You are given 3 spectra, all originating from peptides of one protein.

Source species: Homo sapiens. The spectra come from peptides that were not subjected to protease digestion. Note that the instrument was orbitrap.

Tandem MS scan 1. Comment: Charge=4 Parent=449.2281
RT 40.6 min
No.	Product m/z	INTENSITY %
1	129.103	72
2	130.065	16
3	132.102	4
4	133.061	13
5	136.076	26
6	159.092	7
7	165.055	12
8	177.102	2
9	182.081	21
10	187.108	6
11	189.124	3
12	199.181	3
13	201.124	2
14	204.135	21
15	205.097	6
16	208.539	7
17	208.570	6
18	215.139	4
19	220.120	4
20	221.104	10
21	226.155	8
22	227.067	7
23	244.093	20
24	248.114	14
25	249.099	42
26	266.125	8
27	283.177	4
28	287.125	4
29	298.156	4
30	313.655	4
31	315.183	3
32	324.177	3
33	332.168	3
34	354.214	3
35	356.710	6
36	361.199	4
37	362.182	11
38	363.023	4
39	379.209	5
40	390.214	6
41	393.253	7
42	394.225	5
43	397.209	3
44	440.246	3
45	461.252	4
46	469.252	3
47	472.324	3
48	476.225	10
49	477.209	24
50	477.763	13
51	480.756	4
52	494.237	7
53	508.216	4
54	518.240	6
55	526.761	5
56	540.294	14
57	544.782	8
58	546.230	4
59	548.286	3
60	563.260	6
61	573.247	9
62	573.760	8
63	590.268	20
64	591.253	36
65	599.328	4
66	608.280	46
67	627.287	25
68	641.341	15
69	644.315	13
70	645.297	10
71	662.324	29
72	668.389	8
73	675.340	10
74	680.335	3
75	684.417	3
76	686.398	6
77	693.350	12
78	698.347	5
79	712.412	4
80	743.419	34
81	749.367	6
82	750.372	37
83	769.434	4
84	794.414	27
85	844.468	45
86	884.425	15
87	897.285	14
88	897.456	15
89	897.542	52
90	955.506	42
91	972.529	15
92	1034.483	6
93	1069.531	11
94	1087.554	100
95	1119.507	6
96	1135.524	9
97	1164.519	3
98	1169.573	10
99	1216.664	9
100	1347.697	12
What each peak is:
mz,ion
204.135,y2 +KG
390.214,y3 +W
461.252,y4 +A
686.398,y6 +PK
743.419,y7 +G
844.468,y8 +T
972.529,y9 +Q
1087.554,y10 +D
266.125,b2 +QH
379.209,b3 +L
494.237,b4 +D
608.280,b5 +N
187.108,y2-NH3
955.506,y9-NH3
477.763,y9-H2O^2+
248.114,b2-H2O
249.099,b2-NH3
361.199,b3-H2O
362.182,b3-NH3
476.225,b4-H2O
477.209,b4-NH3
590.268,b5-H2O
591.253,b5-NH3
897.456,parent^2+
226.155,internal PK
244.093,internal DQ
283.177,internal GPK
315.183,internal WK
354.214,internal GPKA
159.092,imm(W)
ID: QHLDNVDQTGPKAWKG (prob. 99%)

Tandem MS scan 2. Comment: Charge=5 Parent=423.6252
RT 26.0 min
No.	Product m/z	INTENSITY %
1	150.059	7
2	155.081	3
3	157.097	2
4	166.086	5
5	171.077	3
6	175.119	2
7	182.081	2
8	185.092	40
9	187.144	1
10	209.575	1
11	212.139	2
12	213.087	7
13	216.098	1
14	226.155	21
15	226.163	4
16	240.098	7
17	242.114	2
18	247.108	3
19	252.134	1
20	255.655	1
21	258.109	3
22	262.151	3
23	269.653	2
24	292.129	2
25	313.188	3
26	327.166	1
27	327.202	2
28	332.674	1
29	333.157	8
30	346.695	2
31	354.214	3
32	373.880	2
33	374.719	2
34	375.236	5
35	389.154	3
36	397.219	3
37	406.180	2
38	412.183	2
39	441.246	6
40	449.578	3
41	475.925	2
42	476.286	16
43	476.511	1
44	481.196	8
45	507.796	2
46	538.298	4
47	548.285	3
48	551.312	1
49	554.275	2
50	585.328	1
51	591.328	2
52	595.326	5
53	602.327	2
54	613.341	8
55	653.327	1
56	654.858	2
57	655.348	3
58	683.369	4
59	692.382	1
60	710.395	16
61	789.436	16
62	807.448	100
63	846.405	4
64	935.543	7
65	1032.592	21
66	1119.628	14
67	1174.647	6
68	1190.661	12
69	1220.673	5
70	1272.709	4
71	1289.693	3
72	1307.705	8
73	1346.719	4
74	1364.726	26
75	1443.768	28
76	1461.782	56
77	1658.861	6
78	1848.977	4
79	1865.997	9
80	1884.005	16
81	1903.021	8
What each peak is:
mz,ion
175.119,y1 +R
262.151,y2 +S
375.236,y3 +L
476.286,y4 +T
613.341,y5 +H
710.395,y6 +P
807.448,y7 +P
935.543,y8 +K
1032.592,y9 +P
1119.628,y10 +S
373.880,y10^3+
1220.673,y11 +T
1307.705,y12 +S
1364.726,y13 +G
1461.782,y14 +P
602.327,y17^3+ +KQS
213.087,b2 +DP
653.327,b6
327.166,b6^2+
595.326,y5-H2O
692.382,y6-H2O
346.695,y6-H2O^2+
789.436,y7-H2O
507.796,y9-H2O^2+
551.312,y10-H2O^2+
1289.693,y12-H2O
1346.719,y13-H2O
1443.768,y14-H2O
1658.861,y16-H2O
1884.005,y18-H2O
292.129,b3-H2O
548.285,b5-H2O
185.092,a2
155.081,internal PG
216.098,internal QS
226.155,internal PK
242.114,internal SPG
313.188,internal SPK
354.214,internal PKQ
441.246,internal PKQS
538.298,internal PPKQS
ID: DPPKQSPGSTSPKPPHTLSR (prob. 99%)

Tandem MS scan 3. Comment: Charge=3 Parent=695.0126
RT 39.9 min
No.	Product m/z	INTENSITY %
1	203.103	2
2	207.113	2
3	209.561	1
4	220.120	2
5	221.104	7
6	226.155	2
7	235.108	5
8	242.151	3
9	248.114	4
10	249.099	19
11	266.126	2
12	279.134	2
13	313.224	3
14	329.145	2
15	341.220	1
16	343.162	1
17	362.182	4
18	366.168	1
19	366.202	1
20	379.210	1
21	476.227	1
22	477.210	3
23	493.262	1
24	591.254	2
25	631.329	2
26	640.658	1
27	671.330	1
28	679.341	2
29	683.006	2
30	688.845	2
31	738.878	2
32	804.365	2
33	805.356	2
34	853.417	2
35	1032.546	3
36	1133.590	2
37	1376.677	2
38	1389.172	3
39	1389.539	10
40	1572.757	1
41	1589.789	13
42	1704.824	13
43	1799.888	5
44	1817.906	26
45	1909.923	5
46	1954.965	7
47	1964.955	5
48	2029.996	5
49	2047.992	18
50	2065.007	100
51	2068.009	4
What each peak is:
mz,ion
493.262,y5
679.341,y6 +W
1032.546,y10
1133.590,y11 +T
631.329,y12^2+ +Q
1376.677,y13 +D
688.845,y13^2+
1589.789,y15 +NV
1704.824,y16 +D
1817.906,y17 +L
1954.965,y18 +H
266.126,b2 +QH
379.210,b3 +L
203.103,y2-H2O
1799.888,y17-H2O
248.114,b2-H2O
249.099,b2-NH3
362.182,b3-NH3
476.227,b4-H2O
477.210,b4-NH3
591.254,b5-NH3
804.365,b7-H2O
805.356,b7-NH3
1572.757,b14-H2O
329.145,internal DNV
343.162,internal LDN
ID: QHLDNVDQTGPKAWKGSTT (prob. 99%)

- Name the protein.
  Ribosomal RNA-processing protein 8 (RRP8, O43159).

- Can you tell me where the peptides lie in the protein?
  QHLDNVDQTGPKAWKG (146-161), QHLDNVDQTGPKAWKGSTT (146-164), DPPKQSPGSTSPKPPHTLSR (166-185).

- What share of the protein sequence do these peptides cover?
  The sequence coverage is 39 of 456 residues, equal to 9%.